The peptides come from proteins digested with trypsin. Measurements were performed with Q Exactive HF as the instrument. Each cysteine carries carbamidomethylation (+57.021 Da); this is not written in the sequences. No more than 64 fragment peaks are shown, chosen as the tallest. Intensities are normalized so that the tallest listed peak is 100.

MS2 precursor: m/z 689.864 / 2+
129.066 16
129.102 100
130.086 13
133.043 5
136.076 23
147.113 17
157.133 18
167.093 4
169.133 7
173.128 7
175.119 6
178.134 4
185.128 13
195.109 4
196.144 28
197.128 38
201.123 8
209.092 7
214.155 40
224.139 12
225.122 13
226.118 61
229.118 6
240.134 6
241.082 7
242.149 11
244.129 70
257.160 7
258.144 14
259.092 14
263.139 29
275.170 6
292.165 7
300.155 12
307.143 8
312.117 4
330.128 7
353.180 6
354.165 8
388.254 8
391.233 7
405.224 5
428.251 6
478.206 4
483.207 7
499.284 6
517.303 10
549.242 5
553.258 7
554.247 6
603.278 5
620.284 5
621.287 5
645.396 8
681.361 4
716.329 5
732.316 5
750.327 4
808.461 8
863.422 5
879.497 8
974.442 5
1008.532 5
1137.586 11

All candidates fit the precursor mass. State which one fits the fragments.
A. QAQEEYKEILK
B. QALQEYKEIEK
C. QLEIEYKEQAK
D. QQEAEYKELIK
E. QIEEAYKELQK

QIEEAYKELQK, labeled E.

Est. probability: 99%
Peak labels: {"147.113": "y1", "275.170": "y2", "388.254": "y3", "517.303": "y4", "645.396": "y5", "808.461": "y6", "879.497": "y7", "1008.532": "y8", "1137.586": "y9", "242.149": "b2", "129.102": "y1-18", "130.086": "y1-17", "257.160": "y2-18", "258.144": "y2-17", "499.284": "y4-18", "224.139": "b2-18", "225.122": "b2-17", "353.180": "b3-18", "354.165": "b3-17", "483.207": "b4-17", "553.258": "b5-18", "554.247": "b5-17", "716.329": "b6-18", "974.442": "b8-17", "214.155": "a2", "681.361": "precursor-17(2+)", "312.117": "internal EEA-18", "330.128": "internal EEA", "136.076": "Y immonium"}